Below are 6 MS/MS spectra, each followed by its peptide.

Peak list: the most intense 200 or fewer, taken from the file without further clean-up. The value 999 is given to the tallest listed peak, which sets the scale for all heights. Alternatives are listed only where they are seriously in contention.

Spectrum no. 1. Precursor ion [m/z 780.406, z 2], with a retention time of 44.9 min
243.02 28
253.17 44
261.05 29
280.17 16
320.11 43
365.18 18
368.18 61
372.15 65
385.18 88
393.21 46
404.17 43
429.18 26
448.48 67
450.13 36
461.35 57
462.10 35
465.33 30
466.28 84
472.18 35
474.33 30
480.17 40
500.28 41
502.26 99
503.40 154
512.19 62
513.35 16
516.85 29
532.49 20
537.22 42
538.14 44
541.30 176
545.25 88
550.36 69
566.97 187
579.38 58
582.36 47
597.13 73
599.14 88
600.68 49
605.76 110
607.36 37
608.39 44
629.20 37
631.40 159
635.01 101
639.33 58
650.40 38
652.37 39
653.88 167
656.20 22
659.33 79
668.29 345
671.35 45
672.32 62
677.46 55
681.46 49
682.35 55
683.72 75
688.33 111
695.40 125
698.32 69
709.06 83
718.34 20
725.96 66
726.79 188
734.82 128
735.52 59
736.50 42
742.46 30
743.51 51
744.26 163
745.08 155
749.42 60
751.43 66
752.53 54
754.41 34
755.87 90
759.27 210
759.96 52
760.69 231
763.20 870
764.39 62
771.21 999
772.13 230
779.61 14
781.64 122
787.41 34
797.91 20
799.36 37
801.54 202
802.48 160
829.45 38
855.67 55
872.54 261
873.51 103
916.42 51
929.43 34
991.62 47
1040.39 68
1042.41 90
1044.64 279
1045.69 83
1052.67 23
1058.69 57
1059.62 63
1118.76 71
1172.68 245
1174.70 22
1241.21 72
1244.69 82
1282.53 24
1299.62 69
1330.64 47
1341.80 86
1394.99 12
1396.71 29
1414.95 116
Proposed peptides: {"QTSAQTAAGLEQLNK": 0.99}
Protein match: Uncharacterized protein YhaN (yhaN, O08455)
Assignments: 771.21 is parent-H2O^2+; 1044.64 is y10; 872.54 is y8; 1172.68 is y11; 759.27 is b8; 801.54 is y7; 631.40 is y5; 688.33 is b7; 873.51 is y8 iso1; 502.26 is y4; 1045.69 is y10 iso1; 1299.62 is b13; 1058.69 is b11; 671.35 is b7-NH3; 799.36 is b9-NH3; 929.43 is b10; 742.46 is b8-NH3; 1396.71 is b14-NH3

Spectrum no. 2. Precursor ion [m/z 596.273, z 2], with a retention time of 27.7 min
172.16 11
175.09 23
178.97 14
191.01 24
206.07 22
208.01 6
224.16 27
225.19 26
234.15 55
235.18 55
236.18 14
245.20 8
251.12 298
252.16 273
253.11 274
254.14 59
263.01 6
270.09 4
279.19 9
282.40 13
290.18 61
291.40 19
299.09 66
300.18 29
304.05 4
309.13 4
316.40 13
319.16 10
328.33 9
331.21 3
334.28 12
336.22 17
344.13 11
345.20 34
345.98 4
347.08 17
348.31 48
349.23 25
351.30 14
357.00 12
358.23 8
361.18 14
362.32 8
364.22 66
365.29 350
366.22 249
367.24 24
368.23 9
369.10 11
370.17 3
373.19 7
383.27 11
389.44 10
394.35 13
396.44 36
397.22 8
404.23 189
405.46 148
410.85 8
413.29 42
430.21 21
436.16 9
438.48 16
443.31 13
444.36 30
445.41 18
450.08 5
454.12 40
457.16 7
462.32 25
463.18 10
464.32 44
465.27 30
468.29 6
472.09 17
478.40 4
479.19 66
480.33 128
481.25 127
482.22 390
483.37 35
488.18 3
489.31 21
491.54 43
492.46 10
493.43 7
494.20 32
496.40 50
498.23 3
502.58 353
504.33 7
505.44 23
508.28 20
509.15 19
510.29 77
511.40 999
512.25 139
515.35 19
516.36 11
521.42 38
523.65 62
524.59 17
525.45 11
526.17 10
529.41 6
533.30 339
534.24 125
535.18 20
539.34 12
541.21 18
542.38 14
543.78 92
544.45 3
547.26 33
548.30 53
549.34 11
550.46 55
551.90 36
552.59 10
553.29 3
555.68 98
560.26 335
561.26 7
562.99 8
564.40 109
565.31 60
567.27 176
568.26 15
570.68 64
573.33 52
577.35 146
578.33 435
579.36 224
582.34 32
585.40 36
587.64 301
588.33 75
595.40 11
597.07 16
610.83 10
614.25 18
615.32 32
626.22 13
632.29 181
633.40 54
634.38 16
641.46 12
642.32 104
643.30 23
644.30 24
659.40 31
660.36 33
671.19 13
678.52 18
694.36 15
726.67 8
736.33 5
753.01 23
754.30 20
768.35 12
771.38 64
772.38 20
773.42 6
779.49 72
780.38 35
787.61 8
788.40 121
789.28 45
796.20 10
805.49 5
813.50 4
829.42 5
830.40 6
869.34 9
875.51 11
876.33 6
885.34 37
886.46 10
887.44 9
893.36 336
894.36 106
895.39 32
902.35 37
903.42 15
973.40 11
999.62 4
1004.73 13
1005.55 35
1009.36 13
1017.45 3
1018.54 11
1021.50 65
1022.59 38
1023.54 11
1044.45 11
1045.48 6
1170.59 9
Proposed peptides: {"GIQNM[Oxidation]VENDR": 0.99}
Protein match: Copper-sensing transcriptional repressor CsoR (csoR, O32222)
Assignments: 511.40 is y8^2+; 533.30 is y4; 893.36 is y7; 560.26 is b5; 587.64 is parent-H2O^2+; 404.23 is y3; 632.29 is y5; 534.24 is y4 iso1; 788.40 is b7; 894.36 is y7 iso1; 642.32 is b6-NH3; 299.09 is b3; 1021.50 is y8; 771.38 is b7-NH3; 290.18 is y2; 633.40 is y5 iso1; 789.28 is b7 iso1; 413.29 is b4; 1022.59 is y8 iso1; 885.34 is b8-NH3; 902.35 is b8; 615.32 is y5-NH3; 659.40 is b6; 643.30 is b6-NH3 iso1; 175.09 is y1; 772.38 is b7-NH3 iso1; 903.42 is b8 iso1; 886.46 is b8-NH3 iso1; 561.26 is b5 iso1

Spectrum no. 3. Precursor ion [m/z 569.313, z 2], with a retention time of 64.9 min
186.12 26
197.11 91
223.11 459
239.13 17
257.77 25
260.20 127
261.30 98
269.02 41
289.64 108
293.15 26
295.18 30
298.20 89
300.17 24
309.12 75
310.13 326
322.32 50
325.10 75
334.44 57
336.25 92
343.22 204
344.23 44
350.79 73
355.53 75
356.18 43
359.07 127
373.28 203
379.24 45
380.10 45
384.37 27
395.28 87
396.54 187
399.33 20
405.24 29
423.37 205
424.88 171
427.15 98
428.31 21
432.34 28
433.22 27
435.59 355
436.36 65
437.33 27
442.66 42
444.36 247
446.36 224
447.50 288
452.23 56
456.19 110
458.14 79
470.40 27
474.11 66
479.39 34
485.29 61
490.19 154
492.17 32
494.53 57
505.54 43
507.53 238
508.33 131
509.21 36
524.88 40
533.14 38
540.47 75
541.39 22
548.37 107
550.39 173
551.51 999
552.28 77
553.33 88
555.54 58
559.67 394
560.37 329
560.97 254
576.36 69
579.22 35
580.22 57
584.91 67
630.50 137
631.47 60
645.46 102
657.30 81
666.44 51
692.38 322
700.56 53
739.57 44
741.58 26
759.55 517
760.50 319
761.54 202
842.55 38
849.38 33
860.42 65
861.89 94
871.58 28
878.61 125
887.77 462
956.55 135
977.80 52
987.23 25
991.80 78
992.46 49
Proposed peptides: {"SYQEALSVLK": 0.99}
Protein match: DNA-binding transcriptional activator AdeR (adeR, P71073)
Assignments: 759.55 is y7; 887.77 is y8; 223.11 is a2; 560.37 is parent-H2O^2+; 692.38 is b6; 760.50 is y7 iso1; 444.36 is y8^2+; 446.36 is y4; 490.19 is b4-H2O; 630.50 is y6; 260.20 is y2; 878.61 is b8; 860.42 is b8-H2O; 631.47 is y6 iso1; 379.24 is b3; 579.22 is b5; 741.58 is y7-H2O

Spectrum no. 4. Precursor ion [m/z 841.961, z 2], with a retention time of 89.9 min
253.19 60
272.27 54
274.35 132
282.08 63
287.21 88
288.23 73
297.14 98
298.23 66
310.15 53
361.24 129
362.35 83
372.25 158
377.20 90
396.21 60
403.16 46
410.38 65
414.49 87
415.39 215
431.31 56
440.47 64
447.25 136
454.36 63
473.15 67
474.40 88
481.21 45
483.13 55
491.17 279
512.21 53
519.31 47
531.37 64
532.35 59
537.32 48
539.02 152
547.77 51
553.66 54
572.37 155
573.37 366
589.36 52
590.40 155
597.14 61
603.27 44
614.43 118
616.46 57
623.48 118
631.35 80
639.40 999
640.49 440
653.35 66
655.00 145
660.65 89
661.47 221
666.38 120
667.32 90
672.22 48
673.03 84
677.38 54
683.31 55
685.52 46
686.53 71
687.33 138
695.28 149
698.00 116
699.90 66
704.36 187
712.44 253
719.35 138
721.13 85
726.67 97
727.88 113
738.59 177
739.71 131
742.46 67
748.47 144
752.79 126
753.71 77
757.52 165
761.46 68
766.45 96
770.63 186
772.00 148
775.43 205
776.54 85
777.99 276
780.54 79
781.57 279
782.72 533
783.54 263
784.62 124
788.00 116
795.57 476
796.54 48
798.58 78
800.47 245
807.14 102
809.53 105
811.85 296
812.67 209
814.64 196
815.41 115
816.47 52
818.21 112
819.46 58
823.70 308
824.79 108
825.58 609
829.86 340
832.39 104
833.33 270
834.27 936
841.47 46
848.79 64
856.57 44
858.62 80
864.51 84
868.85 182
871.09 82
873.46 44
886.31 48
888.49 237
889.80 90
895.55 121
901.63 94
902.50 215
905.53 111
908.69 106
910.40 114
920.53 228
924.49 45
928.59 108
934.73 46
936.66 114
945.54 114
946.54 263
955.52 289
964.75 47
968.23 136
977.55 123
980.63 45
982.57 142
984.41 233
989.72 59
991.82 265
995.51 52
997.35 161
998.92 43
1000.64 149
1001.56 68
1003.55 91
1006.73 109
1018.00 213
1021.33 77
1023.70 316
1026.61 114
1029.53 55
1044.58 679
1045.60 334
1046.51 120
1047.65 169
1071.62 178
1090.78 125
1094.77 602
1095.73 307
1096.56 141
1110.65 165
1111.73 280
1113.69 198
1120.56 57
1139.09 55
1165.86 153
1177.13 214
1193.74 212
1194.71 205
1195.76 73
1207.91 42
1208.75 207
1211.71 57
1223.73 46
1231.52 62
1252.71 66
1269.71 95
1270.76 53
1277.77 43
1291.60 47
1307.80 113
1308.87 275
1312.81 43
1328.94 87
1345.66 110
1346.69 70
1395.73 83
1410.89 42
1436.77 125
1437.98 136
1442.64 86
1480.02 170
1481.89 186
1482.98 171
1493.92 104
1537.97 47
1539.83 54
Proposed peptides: {"FEQALGELGVPQPLGK": 0.90}
Protein match: Carbamoyl phosphate synthase pyrimidine-specific large chain (pyrAB, P25994)
Assignments: 639.40 is y6; 1044.58 is b10; 1094.77 is y11; 795.57 is y8; 640.49 is y6 iso1; 1045.60 is b10 iso1; 1095.73 is y11 iso1; 888.49 is b8; 775.43 is b7; 738.59 is y7; 757.52 is b7-H2O; 572.37 is b5-NH3; 1026.61 is b10-H2O; 945.54 is b9; 928.59 is b9-NH3; 908.69 is y9; 1269.71 is b12; 377.20 is a3; 414.49 is y4; 776.54 is b7 iso1; 1252.71 is b12-NH3; 1270.76 is b12 iso1; 589.36 is b5; 796.54 is y8 iso1

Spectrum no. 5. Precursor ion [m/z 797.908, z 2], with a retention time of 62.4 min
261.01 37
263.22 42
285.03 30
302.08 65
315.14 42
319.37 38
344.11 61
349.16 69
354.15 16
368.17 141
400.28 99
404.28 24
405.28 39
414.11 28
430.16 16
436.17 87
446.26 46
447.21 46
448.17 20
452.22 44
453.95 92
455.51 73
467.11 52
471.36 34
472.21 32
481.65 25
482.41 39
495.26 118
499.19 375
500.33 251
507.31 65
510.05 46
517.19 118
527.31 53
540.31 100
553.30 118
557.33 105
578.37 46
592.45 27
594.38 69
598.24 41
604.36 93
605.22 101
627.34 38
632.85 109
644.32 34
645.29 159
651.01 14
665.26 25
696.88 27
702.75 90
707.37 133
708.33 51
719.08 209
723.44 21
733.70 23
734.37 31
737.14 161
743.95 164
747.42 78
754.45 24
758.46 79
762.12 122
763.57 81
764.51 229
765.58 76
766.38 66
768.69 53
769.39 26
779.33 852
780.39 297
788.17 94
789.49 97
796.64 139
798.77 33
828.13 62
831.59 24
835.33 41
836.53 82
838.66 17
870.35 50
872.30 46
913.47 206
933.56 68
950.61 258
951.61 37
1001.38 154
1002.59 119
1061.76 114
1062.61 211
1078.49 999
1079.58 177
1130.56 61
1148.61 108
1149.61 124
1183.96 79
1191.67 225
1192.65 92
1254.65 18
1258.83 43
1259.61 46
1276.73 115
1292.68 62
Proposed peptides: {"SSQTIQDAGLFQTAK": 0.99}
Protein match: Protein YpbB (ypbB, P50728)
Assignments: 1078.49 is y10; 499.19 is b5-H2O; 950.61 is y9; 764.51 is y7; 1191.67 is y11; 1079.58 is y10 iso1; 645.29 is b6; 1001.38 is b10; 707.37 is y6; 517.19 is b5; 1276.73 is b12; 1148.61 is b11; 1192.65 is y11 iso1; 747.42 is y7-NH3; 765.58 is y7 iso1; 594.38 is y5; 302.08 is y3-NH3; 1292.68 is y12; 1130.56 is b11-H2O; 708.33 is y6 iso1; 870.35 is b9-H2O; 1259.61 is b12-NH3; 835.33 is y8; 319.37 is y3; 627.34 is b6-H2O; 951.61 is y9 iso1; 285.03 is b3-H2O; 404.28 is b4; 430.16 is y4-NH3

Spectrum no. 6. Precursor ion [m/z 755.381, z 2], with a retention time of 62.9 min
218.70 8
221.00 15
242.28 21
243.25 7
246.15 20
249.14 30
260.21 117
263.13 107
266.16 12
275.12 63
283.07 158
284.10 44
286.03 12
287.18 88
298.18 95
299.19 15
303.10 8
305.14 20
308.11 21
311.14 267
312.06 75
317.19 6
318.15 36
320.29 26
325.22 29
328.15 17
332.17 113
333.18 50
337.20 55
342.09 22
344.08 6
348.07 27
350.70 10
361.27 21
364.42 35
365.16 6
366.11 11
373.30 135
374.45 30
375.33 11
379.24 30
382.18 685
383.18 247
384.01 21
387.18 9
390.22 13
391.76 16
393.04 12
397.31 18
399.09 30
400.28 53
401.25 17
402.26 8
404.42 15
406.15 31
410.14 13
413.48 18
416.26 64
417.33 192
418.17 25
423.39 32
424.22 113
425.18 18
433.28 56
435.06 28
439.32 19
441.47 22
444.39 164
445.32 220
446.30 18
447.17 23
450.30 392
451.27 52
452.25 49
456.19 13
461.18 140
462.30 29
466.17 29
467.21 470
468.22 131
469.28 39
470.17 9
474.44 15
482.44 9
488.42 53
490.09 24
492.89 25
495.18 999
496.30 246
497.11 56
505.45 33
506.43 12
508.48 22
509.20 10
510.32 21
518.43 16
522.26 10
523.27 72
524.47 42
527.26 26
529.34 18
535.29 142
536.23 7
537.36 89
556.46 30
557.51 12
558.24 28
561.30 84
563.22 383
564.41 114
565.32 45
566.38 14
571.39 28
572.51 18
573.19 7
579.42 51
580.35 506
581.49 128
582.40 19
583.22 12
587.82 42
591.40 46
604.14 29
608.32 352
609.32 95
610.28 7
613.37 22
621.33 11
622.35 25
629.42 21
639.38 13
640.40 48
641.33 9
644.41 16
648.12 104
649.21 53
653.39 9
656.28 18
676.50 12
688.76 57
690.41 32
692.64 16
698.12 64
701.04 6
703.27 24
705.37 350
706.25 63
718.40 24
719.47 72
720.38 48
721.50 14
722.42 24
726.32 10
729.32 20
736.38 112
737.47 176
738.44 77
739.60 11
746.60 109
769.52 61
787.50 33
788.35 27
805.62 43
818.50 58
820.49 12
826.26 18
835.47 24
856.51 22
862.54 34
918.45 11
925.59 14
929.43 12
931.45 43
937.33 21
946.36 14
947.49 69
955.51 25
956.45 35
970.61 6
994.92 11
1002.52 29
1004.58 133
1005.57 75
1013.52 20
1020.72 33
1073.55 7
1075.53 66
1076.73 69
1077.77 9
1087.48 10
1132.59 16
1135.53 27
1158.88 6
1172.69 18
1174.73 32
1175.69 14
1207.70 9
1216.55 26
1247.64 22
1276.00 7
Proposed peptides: {"FSTVAGELGSADTVR": 0.99}
Protein match: Vegetative catalase (katA, P26901)
Assignments: 563.22 is b6; 705.37 is y7; 417.33 is b4-H2O; 535.29 is a6; 1004.58 is y10; 564.41 is b6 iso1; 746.60 is parent-H2O^2+; 648.12 is y6; 561.30 is y5; 1005.57 is y10 iso1; 947.49 is y9; 1075.53 is y11; 706.25 is y7 iso1; 818.50 is y8; 649.21 is y6 iso1; 931.45 is b10-H2O; 318.15 is b3-H2O; 862.54 is b9; 787.50 is b8-H2O; 1002.52 is b11-H2O; 1135.53 is b12; 418.17 is b4-H2O iso1; 308.11 is a3

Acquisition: The sample under study is from Bacillus subtilis subsp. subtilis str. 168. Digestion protease: trypsin. These are CID spectra. Low-resolution MS/MS; allow 0.5 m/z on fragment masses.